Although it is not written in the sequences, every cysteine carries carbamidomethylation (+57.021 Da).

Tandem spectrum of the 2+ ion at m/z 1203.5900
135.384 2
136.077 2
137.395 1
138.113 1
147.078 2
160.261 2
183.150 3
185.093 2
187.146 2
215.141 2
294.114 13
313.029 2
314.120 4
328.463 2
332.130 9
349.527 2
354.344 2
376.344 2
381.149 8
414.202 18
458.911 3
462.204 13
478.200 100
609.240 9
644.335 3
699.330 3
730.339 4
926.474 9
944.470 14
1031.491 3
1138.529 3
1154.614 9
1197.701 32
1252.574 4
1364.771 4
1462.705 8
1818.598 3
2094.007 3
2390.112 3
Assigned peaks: 147.078 y(1) +Q; 294.114 y(2) +M(+15.99); 381.149 y(3) +S; 478.200 y(4) +P; 609.240 y(5) +M; 1252.574 y(12); 1462.705 y(14) +PL; 215.141 b(2) +TL; 944.470 b(10); 1154.614 b(12) +PL; 414.202 y(4)-64; 699.330 b(8)-18; 926.474 b(10)-18; 187.146 a(2); 185.093 internal-PS; 314.120 internal-PSM(+15.99)-18; 332.130 internal-PSM(+15.99)
Match: TLSSGPSSNLPLPLSSSATMPSM(+15.99)Q
Confidence: 0.90
Modifications: oxidation on M23 | Theoretical neutral mass: 2405.1454 Da | Intensity explained: 69% | Bond coverage: 8 of 23 | Source protein: Glutamate receptor ionotropic, delta-1 (GRID1, Q9ULK0) | Precursor neutral mass: 2405.165 Da | Order not fixed by the main ion series: T1-L2, S3-L10, P11-L12, P13-T19

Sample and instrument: The origin of the sample is Homo sapiens. Fragmentation by HCD.